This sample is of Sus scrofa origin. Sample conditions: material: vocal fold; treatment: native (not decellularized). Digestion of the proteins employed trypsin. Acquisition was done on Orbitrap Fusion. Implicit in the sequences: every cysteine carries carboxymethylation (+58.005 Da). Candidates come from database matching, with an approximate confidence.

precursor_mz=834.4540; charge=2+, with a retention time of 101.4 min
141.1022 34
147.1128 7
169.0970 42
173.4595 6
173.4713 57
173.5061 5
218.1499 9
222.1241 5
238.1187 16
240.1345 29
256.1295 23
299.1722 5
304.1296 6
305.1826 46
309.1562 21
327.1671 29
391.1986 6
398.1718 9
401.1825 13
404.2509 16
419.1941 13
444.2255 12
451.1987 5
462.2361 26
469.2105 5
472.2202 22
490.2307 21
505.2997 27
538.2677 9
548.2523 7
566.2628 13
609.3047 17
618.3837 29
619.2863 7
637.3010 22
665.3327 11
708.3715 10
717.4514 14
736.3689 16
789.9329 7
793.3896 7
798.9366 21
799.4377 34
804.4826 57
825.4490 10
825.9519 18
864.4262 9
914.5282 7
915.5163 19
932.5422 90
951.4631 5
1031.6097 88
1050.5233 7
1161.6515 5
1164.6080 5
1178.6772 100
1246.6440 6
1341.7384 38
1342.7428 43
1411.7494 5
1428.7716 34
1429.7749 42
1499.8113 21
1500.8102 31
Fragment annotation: 1178.6772 -> y11; 932.5422 -> y9; 1031.6097 -> y10; 804.4826 -> y8; 305.1826 -> y3; 1342.7428 -> y12 isotope; 1429.7749 -> y13 isotope; 169.0970 -> b2; 1341.7384 -> y12; 799.4377 -> y15++ isotope; 1428.7716 -> y13; 141.1022 -> a2; 1500.8102 -> y14 isotope; 240.1345 -> b3; 327.1671 -> b4; 618.3837 -> y6; 505.2997 -> y5; 462.2361 -> a5; 256.1295 -> int PAS; 637.3010 -> b6; 472.2202 -> b5-H2O; 490.2307 -> b5; 309.1562 -> b4-H2O; 1499.8113 -> y14; 798.9366 -> y15++; 915.5163 -> y9-NH3; 825.9519 -> p-H2O++ isotope; 609.3047 -> a6; 238.1187 -> int PAS-H2O; 736.3689 -> b7; 404.2509 -> y4; 717.4514 -> y7; 566.2628 -> int PASYF; 419.1941 -> int PASY; 665.3327 -> int PASYFV; 825.4490 -> p-H2O++; 708.3715 -> a7; 218.1499 -> y2; 864.4262 -> b8; 538.2677 -> int YFVQ; 398.1718 -> int SYF; 619.2863 -> b6-H2O; 147.1128 -> y1; 914.5282 -> y9-H2O; 1050.5233 -> b10; 789.9329 -> y15-H2O++; 1246.6440 -> b12-H2O; 1161.6515 -> y11-NH3; 299.1722 -> a4; 469.2105 -> int ASYF; 1411.7494 -> y13-NH3; 222.1241 -> b3-H2O; 951.4631 -> b9
Likeliest peptide: APASYFVQSVLTVSAK (99%)
PTMs: none; Formula: C77H122N18O23; Theoretical neutral mass: 1666.8930 Da; Mass error: +0.3 ppm; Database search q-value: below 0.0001; Measured neutral mass: 1666.893 Da; Residues whose order the peaks leave open: none